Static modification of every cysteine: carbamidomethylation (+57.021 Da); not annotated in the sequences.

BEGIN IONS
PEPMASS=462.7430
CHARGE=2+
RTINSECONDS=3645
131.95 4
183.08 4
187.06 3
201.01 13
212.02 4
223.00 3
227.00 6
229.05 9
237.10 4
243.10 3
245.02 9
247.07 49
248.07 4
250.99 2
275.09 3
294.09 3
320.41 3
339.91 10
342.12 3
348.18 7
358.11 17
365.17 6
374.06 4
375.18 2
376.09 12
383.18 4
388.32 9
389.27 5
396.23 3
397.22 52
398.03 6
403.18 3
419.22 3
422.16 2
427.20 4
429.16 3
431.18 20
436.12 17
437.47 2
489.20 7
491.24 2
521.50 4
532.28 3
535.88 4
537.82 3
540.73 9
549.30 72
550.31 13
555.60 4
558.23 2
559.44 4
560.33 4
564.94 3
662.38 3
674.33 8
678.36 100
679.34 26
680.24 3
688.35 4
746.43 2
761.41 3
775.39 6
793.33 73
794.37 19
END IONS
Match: VHQALEDL
Confidence: near certain
Runners-up: none close
PTMs: none
Calculated mass: 923.4712 Da
Precursor error: +0.2 ppm
Explained intensity: 74%
Species: Schizosaccharomyces pombe
Precursor neutral mass: 923.471 Da
Peak annotations: y2-H2O at 229.05, b2 at 237.10, y2 at 247.07, b6++ at 339.91, b3-NH3 at 348.18, y3-H2O at 358.11, b3 at 365.17, y3 at 376.09, b7-H2O++ at 388.32, b7++ at 397.22, b4-NH3 at 419.22, b4 at 436.12, y4 at 489.20, b5-NH3 at 532.28, b5 at 549.30, b5 isotope at 550.31, b6 at 678.36, b6 isotope at 679.34, y6 at 688.35, b7-H2O at 775.39, b7 at 793.33, b7 isotope at 794.37

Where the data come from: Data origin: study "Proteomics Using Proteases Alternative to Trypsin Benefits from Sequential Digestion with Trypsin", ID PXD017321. Sample source (organism): Schizosaccharomyces pombe OY26. Fragmentation: CID; instrument: LTQ Orbitrap Elite. Fragment masses are of low resolution, good to about 0.5 m/z.